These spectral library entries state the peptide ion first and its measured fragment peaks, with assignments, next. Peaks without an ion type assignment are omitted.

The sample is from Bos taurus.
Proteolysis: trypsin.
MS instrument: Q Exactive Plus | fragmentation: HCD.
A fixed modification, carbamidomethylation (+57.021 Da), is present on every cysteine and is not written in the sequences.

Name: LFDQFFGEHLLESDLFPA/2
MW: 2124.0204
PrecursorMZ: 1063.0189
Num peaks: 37
120.0809 158 imm F
187.1078 999 y2
217.1334 28 int. FP-28
233.1647 89 a2
244.0929 26 int. DQ
245.1283 27 int. FP
261.1596 66 b2
263.1031 15 int. FD
314.0977 19 int. ESD-18
316.1506 25 int. SDL
332.1083 22 int. ESD
334.1758 99 y3
376.1870 36 b3
391.1604 32 int. FDQ
437.2162 11 int. GEHL
445.1932 15 int. LESD
504.2451 19 b4
538.2280 11 int. FDQF
651.3145 26 b5
738.8646 11 b12^2
739.3621 12 b12^2 isotope
830.8812 12 b14-18^2
839.8904 32 b14^2
1093.5142 11 a9
1121.5060 54 b9
1206.5962 14 a10
1216.5847 12 b10-18
1234.5907 69 b10
1347.6754 49 b11
1476.7203 44 b12
1563.7485 14 b13
1564.7437 18 b13 isotope
1678.7794 105 b14
1773.8412 11 b15-18
1791.8605 78 b15
1910.9391 35 a16
1938.9354 92 b16
Reliability: confident